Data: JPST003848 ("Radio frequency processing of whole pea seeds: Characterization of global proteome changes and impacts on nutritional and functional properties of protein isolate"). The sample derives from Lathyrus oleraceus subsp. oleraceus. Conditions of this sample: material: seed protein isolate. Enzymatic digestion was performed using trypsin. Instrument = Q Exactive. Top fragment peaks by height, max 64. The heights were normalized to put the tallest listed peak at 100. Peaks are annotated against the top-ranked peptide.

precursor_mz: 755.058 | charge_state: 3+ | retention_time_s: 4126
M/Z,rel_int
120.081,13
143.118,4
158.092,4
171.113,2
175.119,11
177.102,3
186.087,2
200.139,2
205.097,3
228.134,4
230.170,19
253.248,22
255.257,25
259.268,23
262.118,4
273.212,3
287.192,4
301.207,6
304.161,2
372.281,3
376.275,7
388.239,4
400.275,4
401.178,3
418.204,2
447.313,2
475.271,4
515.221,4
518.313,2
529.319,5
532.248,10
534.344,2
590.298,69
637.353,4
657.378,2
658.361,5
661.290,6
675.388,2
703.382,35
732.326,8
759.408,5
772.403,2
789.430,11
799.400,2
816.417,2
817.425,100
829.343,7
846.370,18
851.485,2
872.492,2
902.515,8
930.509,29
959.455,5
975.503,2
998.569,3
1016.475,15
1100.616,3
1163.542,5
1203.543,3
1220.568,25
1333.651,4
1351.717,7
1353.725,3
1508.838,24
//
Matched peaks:
175.119,y1
304.161,y2
418.204,y3
532.248,y4
661.290,y5
732.326,y6
846.370,y7
959.455,y8
1016.475,y9
1163.542,y10
1220.568,y11
1333.651,y12
301.207,b1
388.239,b2
475.271,b3
590.298,b4
703.382,b5
817.425,b6
930.509,b7
1100.616,b9
158.092,y1-NH3
401.178,y3-NH3
515.221,y4-NH3
829.343,y7-NH3
1203.543,y11-NH3
273.212,a1
675.388,a5
789.430,a6
902.515,a7
143.118,internal-IG-CO
171.113,internal-IG
177.102,internal-GF-CO
186.087,internal-NA
200.139,internal-LN-CO
205.097,internal-GF
228.134,internal-LN
262.118,internal-GFG
120.081,immonium F
230.170,cleaved tag
Peptide candidates:
1. (+229.16)-ASSDLNLIGFGINAENNER: 99%
PTMs: a TMT 6/10/11-plex tag on the N-terminus; Monoisotopic mass: 2262.1443 Da; Specificity: one end was not made by the enzyme; Stretches of unproven order: none